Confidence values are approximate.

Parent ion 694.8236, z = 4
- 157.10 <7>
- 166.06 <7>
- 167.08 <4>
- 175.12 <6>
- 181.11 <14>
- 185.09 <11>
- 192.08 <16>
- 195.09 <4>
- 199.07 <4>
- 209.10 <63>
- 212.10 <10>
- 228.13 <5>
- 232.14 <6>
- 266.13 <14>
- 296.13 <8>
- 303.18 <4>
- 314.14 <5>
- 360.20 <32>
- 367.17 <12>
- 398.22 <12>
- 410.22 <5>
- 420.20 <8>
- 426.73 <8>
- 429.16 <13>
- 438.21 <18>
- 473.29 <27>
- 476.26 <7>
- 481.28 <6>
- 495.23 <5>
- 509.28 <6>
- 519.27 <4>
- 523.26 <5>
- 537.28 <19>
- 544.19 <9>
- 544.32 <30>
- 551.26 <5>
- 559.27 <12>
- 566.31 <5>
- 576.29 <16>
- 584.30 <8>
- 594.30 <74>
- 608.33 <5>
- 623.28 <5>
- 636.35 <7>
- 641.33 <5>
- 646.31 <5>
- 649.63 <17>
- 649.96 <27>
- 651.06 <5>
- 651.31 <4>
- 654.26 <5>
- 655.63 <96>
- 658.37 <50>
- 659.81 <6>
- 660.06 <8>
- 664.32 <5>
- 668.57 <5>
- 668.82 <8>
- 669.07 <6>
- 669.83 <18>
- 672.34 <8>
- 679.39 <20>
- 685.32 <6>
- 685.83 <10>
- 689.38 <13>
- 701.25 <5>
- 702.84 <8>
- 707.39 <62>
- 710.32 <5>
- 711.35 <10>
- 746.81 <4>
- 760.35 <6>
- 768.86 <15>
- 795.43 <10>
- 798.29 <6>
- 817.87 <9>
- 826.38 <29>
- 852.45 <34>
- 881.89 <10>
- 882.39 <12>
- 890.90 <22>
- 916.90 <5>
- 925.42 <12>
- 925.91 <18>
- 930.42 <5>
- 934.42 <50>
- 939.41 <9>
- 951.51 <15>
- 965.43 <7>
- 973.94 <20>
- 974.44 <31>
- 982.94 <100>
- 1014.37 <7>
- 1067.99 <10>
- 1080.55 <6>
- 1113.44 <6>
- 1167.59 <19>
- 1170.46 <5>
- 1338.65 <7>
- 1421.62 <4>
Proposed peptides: unidentified
Neutral mass: 2775.265 Da

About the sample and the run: This sample is of Arabidopsis thaliana origin. Sample details: material: whole seedlings; time: 11 days old. Peptides were produced with trypsin as the protease. Instrument: Orbitrap Fusion Lumos, HCD.